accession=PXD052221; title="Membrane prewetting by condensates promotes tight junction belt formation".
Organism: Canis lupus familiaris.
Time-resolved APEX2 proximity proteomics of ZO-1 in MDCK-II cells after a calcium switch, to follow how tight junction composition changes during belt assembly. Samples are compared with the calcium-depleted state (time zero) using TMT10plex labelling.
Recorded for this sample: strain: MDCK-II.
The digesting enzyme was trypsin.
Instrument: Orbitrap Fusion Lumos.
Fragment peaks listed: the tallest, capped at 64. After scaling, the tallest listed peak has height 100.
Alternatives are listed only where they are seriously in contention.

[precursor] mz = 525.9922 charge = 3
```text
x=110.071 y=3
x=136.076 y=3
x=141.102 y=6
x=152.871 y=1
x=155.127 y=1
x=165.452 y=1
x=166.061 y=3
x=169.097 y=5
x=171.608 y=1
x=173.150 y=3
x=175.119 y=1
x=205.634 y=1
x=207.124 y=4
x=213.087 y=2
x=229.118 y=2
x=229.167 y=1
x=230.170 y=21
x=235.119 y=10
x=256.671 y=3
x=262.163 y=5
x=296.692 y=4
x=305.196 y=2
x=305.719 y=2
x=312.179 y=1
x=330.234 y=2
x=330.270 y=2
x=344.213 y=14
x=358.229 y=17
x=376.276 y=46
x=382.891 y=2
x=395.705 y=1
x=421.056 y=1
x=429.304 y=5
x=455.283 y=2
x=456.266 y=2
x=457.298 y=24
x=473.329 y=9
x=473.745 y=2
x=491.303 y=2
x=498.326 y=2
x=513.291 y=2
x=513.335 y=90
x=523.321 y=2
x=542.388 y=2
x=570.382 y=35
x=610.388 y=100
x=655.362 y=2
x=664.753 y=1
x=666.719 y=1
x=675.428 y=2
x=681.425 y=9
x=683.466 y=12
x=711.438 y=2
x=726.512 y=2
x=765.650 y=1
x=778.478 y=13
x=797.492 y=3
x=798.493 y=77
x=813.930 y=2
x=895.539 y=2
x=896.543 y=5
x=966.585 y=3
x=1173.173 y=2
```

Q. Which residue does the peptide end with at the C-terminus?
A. Lysine [K].

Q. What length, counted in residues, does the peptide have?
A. Peptide length = 10 residues.

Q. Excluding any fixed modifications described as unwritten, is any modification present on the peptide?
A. Yes. On the peptide: a TMT 6/10/11-plex tag on the N-terminus and a TMT 6/10/11-plex tag on K10.

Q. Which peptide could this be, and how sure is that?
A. [TMT6plex]-NLLLDPAPHK[TMT6plex] (99%)

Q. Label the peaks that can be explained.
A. immonium H (110.071) | int. PA-CO (141.102) | int. PA (169.097) | int. PH-CO (207.124) | int. DP (213.087) | int. LD (229.118) | cleaved tag (230.170) | int. PH (235.119) | b1 (344.213) | y1 (376.276) | a2 (429.304) | int. LLLD (455.283) | b2 (457.298) | y2 (513.335) | a3 (542.388) | b3 (570.382) | y3 (610.388) | y4 (681.425) | b4 (683.466) | y5 (778.478) | b5 (798.493) | b6 (895.539) | b7 (966.585)

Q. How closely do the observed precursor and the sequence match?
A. Theoretical m/z = 525.9923, thus error = -0.2 ppm.

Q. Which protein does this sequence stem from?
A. Microtubule associated protein 1S (MAP1S, A0A8I3PYU6), residues 106 to 115.

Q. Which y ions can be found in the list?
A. y1, y2, y3, y4 and y5.